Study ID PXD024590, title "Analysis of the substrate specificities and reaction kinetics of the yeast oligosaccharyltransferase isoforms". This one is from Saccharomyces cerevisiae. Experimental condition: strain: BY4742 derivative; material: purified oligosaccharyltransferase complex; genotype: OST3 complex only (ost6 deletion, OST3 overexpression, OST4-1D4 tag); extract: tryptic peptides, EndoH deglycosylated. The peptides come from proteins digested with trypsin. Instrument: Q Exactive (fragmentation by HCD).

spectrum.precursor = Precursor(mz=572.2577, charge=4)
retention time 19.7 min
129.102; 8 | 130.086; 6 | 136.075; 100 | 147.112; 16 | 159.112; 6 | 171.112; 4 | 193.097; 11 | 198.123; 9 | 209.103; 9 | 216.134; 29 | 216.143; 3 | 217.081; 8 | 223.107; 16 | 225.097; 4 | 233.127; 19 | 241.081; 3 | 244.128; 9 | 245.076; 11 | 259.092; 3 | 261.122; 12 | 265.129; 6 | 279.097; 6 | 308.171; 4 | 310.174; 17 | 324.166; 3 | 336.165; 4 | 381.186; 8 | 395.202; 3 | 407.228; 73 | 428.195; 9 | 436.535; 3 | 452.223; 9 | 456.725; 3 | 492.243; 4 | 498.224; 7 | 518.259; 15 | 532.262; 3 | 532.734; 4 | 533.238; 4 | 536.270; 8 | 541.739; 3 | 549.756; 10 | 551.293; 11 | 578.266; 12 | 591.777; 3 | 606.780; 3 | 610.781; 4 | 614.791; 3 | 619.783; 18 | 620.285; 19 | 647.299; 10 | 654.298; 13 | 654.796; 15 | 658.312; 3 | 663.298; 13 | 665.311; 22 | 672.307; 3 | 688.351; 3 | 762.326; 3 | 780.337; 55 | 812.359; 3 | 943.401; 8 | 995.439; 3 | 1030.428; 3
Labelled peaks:
136.075	imm. Y
407.228	y3
780.337	y6
216.134	a2
665.311	y5
620.285	b12-H2O^2+ isotope
233.127	PY-CO internal
619.783	b12-H2O^2+
310.174	y2
147.112	y1
518.259	y4-H2O
663.298	b13-H2O^2+
261.122	PY internal
578.266	b11^2+
551.293	b5
245.076	DE internal
549.756	b10^2+
647.299	y5-H2O
244.128	b2
452.223	b4
209.103	HA internal
381.186	b3
129.102	y1-H2O
943.401	y7
217.081	DE-CO internal
536.270	y4
279.097	YD internal
130.086	y1-NH3
171.112	AV internal
225.097	HS internal
308.171	VHA internal
492.243	b9^2+
324.166	VHS internal
1030.428	y8
688.351	b6
672.307	b13^2+
456.725	b8^2+
395.202	AVHS internal
241.081	EE-H2O internal
762.326	y6-H2O
259.092	EE internal
Match: [+57.0215]-SVHAVHSHADGTSYDEEPYK, probability 65% or SVH[+57.0215]AVHSHADGTSYDEEPYK, probability 5% or something unlisted, probability 30%
The doubt is over which residue is modified.
Measured neutral mass: 2285.002 Da